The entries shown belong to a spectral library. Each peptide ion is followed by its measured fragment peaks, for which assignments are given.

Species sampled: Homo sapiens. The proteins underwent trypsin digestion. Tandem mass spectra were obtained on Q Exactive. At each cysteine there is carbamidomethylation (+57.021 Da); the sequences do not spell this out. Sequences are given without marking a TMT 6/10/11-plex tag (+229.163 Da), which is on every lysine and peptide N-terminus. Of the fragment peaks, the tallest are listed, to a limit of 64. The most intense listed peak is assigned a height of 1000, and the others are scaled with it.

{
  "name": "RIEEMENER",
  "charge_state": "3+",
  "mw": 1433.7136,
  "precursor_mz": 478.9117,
  "productMz": [857.3828,807.3284,799.4279,740.4090,712.4183,686.3879,685.3336,678.2856,627.3713,626.3678,611.3700,558.3428,547.2455,539.3384,529.2343,509.2641,495.2664,484.2501,482.3278,473.2553,472.2965,463.3063,460.2584,455.2436,454.3326,444.7430,430.2864,418.2028,416.2332,401.1764,388.2386,379.2230,376.2748,369.2438,365.2249,359.2121,345.1961,344.2475,343.2535,331.2169,329.2378,315.2592,301.2429,300.7045,272.1709,248.1802,231.0969,230.1697,217.0815,206.6592,193.6390,188.1593,176.1592,175.1186,171.0760,158.0922,158.0630,136.0754,120.0806,116.0704,115.0863,115.0210,112.0867,110.0711],
  "ab": [104,84,102,110,56,52,70,172,94,55,180,59,133,60,56,88,67,122,183,308,181,155,151,81,113,55,65,126,103,61,83,141,383,197,114,119,62,67,77,65,128,60,75,72,131,62,58,1000,86,161,73,143,138,902,61,181,71,248,203,167,145,104,175,498],
  "label": ["","y(6)","","b(4)-NH3","","","","y(5)","","","b(3)-NH3","","y(4)","","y(4)-H2O","b(6)^2+","","","b(2)-NH3","","","","","","","b(5)^2+","","y(3)","","y(3)-NH3","","b(4)^2+","","","","","","","","","","","","","","","","cleaved tag","","","b(1)^2+","","","y(1)","","y(1)-NH3","","","","","","","imm. R-NH3",""]
}
Probability: 99%

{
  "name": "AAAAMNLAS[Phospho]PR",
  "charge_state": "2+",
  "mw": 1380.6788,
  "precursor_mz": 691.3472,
  "productMz": [1129.5839,1128.5900,1127.5785,1126.5786,1054.5403,983.5087,912.4709,872.4825,769.3463,759.4000,741.3494,716.4122,698.3091,689.3829,671.3688,661.3736,651.3600,645.3566,643.3748,642.3563,619.3602,600.3338,590.3326,560.3596,544.2355,514.3174,504.3335,487.3063,486.3246,473.3287,473.2547,446.2596,443.2811,377.2385,376.2748,372.2433,358.7106,344.2490,324.1660,313.2432,301.2068,281.1236,273.2118,272.1711,255.1446,248.1803,230.1698,229.1664,212.1027,210.1233,195.0762,188.1591,186.1529,175.1563,175.1186,173.1493,169.0964,167.0813,155.1254,155.0813,145.0603,115.0861,112.0866,110.0711],
  "ab": [219,125,118,65,53,62,44,89,124,223,57,139,68,41,137,84,112,146,147,328,134,77,68,77,52,250,291,81,42,37,48,235,165,52,331,131,50,57,70,36,139,64,113,271,73,253,1000,44,73,37,50,47,110,60,177,125,34,103,37,68,36,44,60,110],
  "label": ["","","","","","y(10)-H3PO4","y(9)-H3PO4","b(7)","","b(6)","","","","","","","","b(5)","","parent-H3PO4^2+","","","","","","b(4)","","","a(4)","","","","b(3)","","","b(2)","","a(2)","","","b(1)","","a(1)","y(2)","y(2)-NH3","","cleaved tag","","","","","","","","y(1)","","","","","","","","imm. R-NH3",""]
}
Probability: 99%